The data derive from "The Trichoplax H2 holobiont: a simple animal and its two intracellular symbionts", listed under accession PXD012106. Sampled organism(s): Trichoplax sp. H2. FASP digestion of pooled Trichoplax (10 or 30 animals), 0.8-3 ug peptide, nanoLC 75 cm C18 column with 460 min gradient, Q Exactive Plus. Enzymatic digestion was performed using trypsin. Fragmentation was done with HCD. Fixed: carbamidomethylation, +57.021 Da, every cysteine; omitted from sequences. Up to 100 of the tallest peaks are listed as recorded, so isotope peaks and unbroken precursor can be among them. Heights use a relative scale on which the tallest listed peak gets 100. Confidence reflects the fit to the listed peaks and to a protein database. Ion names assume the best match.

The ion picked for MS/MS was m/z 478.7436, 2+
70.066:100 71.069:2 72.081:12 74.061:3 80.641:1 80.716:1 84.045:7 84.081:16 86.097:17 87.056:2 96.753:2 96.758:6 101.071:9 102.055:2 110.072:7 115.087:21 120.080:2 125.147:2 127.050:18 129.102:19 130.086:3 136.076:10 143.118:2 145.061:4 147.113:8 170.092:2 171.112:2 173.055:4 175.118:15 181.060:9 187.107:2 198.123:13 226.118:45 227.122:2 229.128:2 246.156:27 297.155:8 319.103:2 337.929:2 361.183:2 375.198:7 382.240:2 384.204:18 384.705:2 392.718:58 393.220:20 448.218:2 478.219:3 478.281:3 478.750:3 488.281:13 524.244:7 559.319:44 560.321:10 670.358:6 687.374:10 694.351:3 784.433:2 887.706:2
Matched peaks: 70.066 (imm. P), 392.718 (y7^2), 226.118 (int. PQ), 559.319 (y5), 246.156 (y2), 393.220 (y7^2 isotope), 384.204 (y7-NH3^2), 86.097 (imm. L/I), 175.118 (y1), 488.281 (y4), 198.123 (int. PQ-CO), 687.374 (y6), 560.321 (y5 isotope), 101.071 (imm. Q), 297.155 (int. PQA), 84.045 (imm. E-H2O), 375.198 (y3), 173.055 (b2), 145.061 (a2), 71.069 (imm. P isotope), 784.433 (y7), 384.705 (y7-NH3^2 isotope), 229.128 (y2-NH3), 227.122 (int. PQ isotope), 102.055 (imm. E)
Proposed peptide: GDPQALEAR
ID confidence: 0.99
Modifications: none
Calculated monoisotopic mass: 955.4723 Da
Error: +0.4 ppm
Intensity explained: 70%
Measured neutral mass: 955.473 Da
Order taken from the database: G1-D2